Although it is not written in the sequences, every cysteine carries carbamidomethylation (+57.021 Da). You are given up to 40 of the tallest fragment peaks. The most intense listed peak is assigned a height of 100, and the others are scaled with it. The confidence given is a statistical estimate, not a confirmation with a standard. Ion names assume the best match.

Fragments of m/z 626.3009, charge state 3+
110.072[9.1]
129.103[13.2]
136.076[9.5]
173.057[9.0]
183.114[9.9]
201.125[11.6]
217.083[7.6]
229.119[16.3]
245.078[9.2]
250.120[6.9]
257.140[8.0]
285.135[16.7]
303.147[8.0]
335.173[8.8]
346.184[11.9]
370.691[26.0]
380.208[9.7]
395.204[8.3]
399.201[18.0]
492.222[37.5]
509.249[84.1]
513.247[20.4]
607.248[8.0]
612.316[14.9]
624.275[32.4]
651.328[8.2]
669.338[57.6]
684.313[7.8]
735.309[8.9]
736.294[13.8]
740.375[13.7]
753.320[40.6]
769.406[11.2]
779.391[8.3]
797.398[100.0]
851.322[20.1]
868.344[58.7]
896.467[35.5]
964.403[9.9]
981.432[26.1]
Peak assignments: 110.072 is immonium H; 136.076 is immonium Y; 173.057 is y2-NH3; 201.125 is internal-ID-CO; 217.083 is internal-DE-CO; 229.119 is internal-ID; 245.078 is internal-DE; 257.140 is a2; 285.135 is b2; 335.173 is b6++; 346.184 is y3; 370.691 is b7++; 380.208 is b3-H2O; 399.201 is b8++; 492.222 is y4-NH3; 509.249 is y4; 513.247 is b4; 607.248 is y5-NH3; 612.316 is b5; 624.275 is y5; 651.328 is b6-H2O; 669.338 is b6; 735.309 is y6-H2O; 736.294 is y6-NH3; 740.375 is b7; 753.320 is y6; 769.406 is a8; 779.391 is b8-H2O; 797.398 is b8; 851.322 is y7-NH3; 868.344 is y7; 896.467 is b9; 964.403 is y8-NH3; 981.432 is y8
Call: HFIDVGAGVIDEDYRGN
Confidence: very high, 99%
Formula: C82H121N23O28; Theoretical neutral mass: 1875.8751 Da; Bond coverage: 12 of 16; Source protein: Deoxyuridine 5'-triphosphate nucleotidohydrolase, mitochondrial (DUT, P33316); Species: Homo sapiens; Order taken from the database: H1-F2, I3-D4, R15-N17

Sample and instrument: Sample origin: Homo sapiens. Spectra were acquired by HCD fragmentation.